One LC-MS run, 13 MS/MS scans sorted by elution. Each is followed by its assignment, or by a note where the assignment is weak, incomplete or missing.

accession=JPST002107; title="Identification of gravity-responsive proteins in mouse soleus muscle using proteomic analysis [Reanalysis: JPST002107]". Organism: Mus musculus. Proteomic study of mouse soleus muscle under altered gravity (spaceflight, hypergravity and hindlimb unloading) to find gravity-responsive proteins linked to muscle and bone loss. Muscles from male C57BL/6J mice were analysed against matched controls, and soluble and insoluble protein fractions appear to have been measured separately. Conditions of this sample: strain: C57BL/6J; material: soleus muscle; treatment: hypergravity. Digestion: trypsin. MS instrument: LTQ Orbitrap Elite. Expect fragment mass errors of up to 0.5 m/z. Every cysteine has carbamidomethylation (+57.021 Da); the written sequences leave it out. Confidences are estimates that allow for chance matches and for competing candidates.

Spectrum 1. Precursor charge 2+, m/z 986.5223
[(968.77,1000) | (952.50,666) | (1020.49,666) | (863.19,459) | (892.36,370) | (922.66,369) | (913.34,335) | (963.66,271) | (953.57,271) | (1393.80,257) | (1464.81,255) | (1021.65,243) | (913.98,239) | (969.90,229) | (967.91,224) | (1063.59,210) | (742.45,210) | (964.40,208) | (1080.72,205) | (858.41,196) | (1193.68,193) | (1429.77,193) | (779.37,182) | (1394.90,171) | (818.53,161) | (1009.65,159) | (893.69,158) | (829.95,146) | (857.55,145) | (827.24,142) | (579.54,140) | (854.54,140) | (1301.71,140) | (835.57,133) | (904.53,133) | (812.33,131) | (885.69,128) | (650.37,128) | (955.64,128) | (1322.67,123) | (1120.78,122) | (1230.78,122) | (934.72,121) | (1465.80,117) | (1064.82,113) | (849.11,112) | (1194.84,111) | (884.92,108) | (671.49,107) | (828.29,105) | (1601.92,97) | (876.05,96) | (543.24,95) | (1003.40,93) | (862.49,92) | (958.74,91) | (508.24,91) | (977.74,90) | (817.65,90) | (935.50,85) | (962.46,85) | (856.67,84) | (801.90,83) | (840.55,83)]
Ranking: unknown
Measured neutral mass: 1971.030 Da

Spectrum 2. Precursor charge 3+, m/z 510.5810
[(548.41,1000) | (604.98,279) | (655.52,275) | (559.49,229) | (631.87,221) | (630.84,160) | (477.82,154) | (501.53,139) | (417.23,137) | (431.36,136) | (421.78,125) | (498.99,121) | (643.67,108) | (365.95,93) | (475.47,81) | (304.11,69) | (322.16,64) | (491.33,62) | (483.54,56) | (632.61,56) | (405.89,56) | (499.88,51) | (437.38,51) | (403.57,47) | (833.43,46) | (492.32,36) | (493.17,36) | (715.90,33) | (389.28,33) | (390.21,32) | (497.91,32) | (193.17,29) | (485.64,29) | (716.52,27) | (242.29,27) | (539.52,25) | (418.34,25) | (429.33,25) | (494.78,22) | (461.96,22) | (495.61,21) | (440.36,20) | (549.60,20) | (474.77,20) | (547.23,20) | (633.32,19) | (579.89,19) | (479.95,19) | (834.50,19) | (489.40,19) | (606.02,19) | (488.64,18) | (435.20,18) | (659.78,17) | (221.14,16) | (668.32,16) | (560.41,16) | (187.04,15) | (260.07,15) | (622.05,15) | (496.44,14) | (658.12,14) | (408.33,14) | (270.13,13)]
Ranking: no confident match
Measured neutral mass: 1528.721 Da

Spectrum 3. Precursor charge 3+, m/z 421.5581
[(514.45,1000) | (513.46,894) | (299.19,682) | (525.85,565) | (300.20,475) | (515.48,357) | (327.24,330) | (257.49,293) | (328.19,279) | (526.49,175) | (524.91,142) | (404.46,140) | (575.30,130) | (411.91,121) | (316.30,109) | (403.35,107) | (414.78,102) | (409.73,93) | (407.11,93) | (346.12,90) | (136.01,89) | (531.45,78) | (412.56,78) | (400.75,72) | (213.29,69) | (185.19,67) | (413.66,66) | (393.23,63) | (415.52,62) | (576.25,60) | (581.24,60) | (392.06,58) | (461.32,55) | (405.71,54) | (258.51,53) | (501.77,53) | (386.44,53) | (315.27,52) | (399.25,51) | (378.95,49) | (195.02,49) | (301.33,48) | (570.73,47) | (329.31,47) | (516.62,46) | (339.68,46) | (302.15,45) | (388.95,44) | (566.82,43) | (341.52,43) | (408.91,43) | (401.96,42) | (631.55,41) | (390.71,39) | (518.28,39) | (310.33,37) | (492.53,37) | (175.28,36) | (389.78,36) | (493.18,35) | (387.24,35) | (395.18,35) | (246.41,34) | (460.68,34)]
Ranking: unassigned
Measured neutral mass: 1261.652 Da

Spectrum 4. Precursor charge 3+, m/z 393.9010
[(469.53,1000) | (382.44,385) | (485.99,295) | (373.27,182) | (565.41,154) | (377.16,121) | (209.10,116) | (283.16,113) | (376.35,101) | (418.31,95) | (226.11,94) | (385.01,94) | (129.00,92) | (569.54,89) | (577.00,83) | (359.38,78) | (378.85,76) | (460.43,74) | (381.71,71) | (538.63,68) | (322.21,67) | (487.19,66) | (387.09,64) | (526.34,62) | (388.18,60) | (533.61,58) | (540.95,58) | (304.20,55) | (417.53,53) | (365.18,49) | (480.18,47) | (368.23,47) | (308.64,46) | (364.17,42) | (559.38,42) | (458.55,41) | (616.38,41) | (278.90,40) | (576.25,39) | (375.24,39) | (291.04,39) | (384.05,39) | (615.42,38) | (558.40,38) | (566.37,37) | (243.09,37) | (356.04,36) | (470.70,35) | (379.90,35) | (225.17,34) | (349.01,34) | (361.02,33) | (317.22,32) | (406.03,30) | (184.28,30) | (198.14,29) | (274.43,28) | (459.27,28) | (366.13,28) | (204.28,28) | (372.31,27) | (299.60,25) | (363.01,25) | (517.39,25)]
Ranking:
* NKPFKFTLGK | 0.98
Backbone bonds with an ion: 5 of 9
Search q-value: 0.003
From protein: Peptidyl-prolyl cis-trans isomerase FKBP1A (Fkbp1a, P26883)
Protein's organism: Mus musculus
Measured neutral mass: 1178.681 Da
Interpreted peaks: [(204.28, "y2"), (317.22, "y3"), (418.31, "y4"), (565.41, "y5"), (283.16, "y5++"), (469.53, "y8++"), (243.09, "b2"), (615.42, "b5"), (129.00, "y1-H2O"), (226.11, "b2-NH3 or y6-H2O+++"), (566.37, "y5 isotope")]

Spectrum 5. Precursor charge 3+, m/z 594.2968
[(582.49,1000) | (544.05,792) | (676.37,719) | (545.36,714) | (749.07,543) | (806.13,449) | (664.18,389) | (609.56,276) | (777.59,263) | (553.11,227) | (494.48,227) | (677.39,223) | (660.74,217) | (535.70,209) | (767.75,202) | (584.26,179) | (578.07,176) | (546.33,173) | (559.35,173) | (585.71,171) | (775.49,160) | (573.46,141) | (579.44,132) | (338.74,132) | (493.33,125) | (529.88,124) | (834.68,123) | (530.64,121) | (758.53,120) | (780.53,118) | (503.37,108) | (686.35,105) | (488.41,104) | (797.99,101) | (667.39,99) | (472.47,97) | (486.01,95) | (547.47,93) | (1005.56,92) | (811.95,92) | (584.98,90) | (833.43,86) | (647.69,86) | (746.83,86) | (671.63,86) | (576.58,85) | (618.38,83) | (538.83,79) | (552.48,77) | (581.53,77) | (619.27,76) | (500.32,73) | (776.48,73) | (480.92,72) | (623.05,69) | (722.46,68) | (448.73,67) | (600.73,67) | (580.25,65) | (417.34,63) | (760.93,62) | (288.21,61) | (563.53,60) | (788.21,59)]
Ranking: no peptide assigned
Measured neutral mass: 1779.869 Da

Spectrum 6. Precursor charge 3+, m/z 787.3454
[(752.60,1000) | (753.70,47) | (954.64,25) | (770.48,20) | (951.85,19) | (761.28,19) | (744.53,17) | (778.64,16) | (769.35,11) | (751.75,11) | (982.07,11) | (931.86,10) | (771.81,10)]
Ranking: not identified
Measured neutral mass: 2359.014 Da

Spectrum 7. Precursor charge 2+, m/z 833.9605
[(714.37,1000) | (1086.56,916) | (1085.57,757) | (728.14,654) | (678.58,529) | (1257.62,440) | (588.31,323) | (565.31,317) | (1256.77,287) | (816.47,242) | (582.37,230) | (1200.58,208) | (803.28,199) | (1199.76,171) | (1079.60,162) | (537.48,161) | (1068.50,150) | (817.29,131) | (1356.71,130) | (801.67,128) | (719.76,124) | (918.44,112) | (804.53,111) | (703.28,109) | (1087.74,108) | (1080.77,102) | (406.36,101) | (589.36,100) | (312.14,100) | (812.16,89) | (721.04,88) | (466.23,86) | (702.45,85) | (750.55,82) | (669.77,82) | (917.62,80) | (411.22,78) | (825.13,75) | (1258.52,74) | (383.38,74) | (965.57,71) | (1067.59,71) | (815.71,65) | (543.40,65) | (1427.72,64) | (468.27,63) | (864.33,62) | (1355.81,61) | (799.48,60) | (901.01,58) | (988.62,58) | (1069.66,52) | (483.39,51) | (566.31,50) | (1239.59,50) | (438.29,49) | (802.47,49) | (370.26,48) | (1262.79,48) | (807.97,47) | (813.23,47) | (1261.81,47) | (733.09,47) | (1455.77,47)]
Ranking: unknown
Measured neutral mass: 1665.906 Da

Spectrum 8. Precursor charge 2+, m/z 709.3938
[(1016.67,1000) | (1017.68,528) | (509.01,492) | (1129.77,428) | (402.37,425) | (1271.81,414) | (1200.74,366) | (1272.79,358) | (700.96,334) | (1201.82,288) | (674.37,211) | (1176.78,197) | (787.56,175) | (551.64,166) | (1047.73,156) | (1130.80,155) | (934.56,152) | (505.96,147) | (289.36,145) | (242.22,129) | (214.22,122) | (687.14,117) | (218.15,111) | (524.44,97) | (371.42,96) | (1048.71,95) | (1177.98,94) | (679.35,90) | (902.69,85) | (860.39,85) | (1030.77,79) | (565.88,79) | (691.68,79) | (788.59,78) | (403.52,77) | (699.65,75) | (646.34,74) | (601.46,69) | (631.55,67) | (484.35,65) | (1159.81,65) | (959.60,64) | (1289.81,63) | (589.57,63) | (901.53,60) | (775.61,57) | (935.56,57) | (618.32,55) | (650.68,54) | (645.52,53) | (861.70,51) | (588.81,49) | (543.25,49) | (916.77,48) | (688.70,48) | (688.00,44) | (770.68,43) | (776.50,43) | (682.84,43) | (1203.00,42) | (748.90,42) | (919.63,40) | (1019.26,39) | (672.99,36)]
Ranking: none found
Measured neutral mass: 1416.773 Da

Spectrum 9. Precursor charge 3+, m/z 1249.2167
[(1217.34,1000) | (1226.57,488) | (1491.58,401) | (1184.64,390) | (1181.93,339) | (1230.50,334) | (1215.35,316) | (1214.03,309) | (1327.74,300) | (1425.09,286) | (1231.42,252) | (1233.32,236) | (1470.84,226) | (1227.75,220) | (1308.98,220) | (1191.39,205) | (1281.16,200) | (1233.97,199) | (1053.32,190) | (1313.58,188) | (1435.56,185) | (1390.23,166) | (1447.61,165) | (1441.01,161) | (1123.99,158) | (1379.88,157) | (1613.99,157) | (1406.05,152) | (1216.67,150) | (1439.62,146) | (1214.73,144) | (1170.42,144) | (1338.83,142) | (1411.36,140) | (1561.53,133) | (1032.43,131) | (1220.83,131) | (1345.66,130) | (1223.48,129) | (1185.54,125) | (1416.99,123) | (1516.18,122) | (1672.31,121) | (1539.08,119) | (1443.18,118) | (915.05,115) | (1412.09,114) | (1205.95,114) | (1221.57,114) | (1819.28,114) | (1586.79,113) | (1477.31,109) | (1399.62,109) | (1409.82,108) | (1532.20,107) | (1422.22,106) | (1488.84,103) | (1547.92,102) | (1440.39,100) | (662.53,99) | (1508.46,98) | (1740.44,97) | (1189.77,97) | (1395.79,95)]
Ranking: not identified
Measured neutral mass: 3744.628 Da

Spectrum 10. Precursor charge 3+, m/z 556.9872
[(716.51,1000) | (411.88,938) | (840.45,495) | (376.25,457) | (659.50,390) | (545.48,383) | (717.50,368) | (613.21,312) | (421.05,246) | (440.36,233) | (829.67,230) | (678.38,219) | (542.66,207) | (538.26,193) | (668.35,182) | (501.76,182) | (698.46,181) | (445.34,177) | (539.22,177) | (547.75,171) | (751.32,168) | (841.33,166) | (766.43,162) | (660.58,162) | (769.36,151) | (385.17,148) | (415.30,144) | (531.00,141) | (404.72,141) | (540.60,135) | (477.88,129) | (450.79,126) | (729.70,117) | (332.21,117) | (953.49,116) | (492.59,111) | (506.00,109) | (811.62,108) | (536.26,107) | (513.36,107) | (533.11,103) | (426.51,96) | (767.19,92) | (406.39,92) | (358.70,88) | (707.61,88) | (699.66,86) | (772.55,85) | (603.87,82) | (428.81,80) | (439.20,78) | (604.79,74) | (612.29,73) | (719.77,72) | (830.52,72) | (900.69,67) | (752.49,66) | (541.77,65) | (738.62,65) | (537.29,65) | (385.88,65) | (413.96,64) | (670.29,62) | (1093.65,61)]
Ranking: unidentified
Measured neutral mass: 1667.940 Da

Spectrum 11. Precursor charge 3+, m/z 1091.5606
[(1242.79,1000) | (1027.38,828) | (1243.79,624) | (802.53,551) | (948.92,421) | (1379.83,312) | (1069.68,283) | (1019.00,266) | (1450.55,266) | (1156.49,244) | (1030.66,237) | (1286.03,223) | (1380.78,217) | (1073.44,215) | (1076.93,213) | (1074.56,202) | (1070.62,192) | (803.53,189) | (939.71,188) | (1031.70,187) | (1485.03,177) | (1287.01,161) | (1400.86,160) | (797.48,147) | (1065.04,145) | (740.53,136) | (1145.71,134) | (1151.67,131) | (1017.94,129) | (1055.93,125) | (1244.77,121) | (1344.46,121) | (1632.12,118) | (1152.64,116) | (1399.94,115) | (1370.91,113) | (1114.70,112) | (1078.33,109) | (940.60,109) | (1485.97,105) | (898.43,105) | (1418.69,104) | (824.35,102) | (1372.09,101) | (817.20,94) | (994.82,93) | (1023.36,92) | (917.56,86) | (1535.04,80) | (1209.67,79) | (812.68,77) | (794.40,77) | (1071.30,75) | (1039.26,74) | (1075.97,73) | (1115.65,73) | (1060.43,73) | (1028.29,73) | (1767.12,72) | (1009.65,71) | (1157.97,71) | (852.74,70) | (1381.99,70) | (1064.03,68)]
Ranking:
* EFHGIISREQADELLGGVEGAYILRESQR | 0.40
Measured neutral mass: 3271.660 Da
Interpreted peaks: [(824.35, "y15++"), (898.43, "b16++"), (1242.79, "b23++"), (1060.43, "b20-H2O++"), (1069.68, "b20++ or b9")]

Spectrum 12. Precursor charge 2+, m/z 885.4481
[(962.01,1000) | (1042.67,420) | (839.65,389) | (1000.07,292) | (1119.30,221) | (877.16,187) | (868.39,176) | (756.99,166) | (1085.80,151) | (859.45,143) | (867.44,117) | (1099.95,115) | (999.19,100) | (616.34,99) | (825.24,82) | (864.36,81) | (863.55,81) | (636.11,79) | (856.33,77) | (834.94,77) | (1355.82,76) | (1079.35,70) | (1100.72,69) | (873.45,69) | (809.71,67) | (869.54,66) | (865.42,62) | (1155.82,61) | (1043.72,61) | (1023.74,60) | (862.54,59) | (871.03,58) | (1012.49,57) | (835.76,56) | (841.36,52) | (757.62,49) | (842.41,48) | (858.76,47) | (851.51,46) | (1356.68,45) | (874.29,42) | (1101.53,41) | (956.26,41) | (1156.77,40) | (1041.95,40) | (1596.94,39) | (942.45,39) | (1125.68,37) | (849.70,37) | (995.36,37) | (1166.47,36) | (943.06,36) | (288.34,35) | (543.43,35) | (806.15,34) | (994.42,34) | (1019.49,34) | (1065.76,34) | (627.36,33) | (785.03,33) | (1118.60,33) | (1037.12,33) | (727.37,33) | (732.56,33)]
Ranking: no reliable match
Measured neutral mass: 1768.882 Da

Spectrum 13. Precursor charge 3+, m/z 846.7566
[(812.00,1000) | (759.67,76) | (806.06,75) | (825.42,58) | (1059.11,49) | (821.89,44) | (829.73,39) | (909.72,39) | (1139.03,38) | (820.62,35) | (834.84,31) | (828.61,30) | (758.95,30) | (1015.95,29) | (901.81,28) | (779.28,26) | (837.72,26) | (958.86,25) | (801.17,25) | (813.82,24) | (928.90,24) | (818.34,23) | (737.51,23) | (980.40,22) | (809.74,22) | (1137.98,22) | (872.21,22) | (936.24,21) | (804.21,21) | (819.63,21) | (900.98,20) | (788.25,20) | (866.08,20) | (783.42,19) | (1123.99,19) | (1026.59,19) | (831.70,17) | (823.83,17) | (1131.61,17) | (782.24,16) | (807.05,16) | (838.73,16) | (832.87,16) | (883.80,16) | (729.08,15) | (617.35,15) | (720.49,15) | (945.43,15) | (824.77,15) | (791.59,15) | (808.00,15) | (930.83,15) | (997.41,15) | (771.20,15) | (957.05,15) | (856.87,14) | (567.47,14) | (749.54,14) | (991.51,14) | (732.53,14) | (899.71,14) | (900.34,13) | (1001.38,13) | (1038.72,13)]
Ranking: no reliable match
Measured neutral mass: 2537.248 Da